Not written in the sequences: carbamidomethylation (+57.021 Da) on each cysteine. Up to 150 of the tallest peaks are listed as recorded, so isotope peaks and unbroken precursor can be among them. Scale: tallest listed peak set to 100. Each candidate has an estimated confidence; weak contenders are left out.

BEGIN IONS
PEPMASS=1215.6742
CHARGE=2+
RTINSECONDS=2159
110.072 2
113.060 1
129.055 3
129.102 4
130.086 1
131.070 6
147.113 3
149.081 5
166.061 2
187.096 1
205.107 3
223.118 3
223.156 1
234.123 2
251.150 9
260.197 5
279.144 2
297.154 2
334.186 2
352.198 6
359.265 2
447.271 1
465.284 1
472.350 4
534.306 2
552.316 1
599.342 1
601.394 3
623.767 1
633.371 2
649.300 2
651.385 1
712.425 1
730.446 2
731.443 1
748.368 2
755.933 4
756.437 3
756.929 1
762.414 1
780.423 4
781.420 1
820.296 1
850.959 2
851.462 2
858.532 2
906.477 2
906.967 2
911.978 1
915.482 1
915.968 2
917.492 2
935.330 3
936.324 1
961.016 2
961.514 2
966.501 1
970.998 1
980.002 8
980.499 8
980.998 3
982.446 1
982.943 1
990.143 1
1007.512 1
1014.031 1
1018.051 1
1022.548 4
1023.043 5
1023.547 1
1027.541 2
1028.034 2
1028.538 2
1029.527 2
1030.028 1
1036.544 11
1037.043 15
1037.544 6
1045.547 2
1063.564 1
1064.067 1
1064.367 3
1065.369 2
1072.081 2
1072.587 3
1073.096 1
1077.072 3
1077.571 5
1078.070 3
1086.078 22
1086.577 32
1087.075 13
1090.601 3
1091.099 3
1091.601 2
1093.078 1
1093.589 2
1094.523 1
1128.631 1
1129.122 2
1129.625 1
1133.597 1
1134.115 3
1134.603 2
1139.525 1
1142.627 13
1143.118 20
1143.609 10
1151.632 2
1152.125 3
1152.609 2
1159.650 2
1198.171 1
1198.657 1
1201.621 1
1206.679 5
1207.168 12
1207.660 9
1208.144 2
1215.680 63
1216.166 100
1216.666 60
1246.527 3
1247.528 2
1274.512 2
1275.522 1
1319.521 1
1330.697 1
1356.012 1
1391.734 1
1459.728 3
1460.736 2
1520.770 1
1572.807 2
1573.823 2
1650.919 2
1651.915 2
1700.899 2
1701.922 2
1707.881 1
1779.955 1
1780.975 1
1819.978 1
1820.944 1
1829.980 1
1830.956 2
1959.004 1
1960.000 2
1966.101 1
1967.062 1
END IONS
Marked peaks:
* 110.072 = H immonium
* 129.102 = y1-H2O
* 130.086 = y1-NH3
* 147.113 = y1
* 223.156 = a2
* 251.150 = b2
* 260.197 = y2
* 334.186 = b3-H2O
* 352.198 = b3
* 359.265 = y3
* 447.271 = b4-H2O
* 465.284 = b4
* 472.350 = y4
* 534.306 = b5-H2O
* 552.316 = b5
* 601.394 = y5
* 633.371 = b6-H2O
* 651.385 = b6
* 712.425 = y6-H2O
* 762.414 = b7-H2O
* 780.423 = b7
* 781.420 = b7 M+1
* 850.959 = b14 2+
* 851.462 = b14 2+ M+1
* 858.532 = y7
* 906.477 = b15-H2O 2+
* 906.967 = b15-NH3 2+
* 915.482 = b15 2+
* 917.492 = b8
* 970.998 = b16-H2O 2+
* 980.002 = b16 2+
* 980.499 = b16 2+ M+1
* 980.998 = b16 2+ M+2
* 1027.541 = b9-H2O
* 1028.538 = b9-H2O M+1
* 1036.544 = b17 2+
* 1037.043 = b17 2+ M+1
* 1037.544 = b17 2+ M+2
* 1045.547 = b9
* 1077.072 = b18-H2O 2+
* 1077.571 = b18-NH3 2+
* 1078.070 = b18-NH3 2+ M+1
* 1086.078 = b18 2+
* 1086.577 = b18 2+ M+1
* 1087.075 = b18 2+ M+2
* 1090.601 = y18 2+
* 1091.099 = y18 2+ M+1
* 1091.601 = y18 2+ M+2
* 1134.115 = b19-NH3 2+
* 1142.627 = b19 2+
* 1206.679 = precursor-H2O 2+
* 1207.168 = precursor-NH3 2+
* 1207.660 = precursor-NH3 2+ M+1
* 1215.680 = precursor 2+
* 1330.697 = b11
* 1459.728 = b12
* 1460.736 = b12 M+1
* 1572.807 = b13
* 1573.823 = b13 M+1
* 1650.919 = y13
* 1651.915 = y13 M+1
* 1700.899 = b14
* 1779.955 = y14
* 1959.004 = b16
* 1960.000 = b16 M+1
Best candidate: LHTLSVEHQREELKEELVLK
Probability: 0.99
Explained intensity: 50%
Bonds covered: 17 of 19
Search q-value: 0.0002
Protein's organism: Homo sapiens

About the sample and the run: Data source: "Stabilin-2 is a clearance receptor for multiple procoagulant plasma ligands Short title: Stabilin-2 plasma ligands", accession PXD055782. Organism of origin: Homo sapiens. Sample conditions: material: cultured cells incubated with human plasma; treatment: human plasma and biotin (TurboID proximity labeling); extract: streptavidin pull-down of biotinylated proteins. Protein digestion was performed with trypsin. The instrument was Q Exactive, and the fragmentation method was HCD.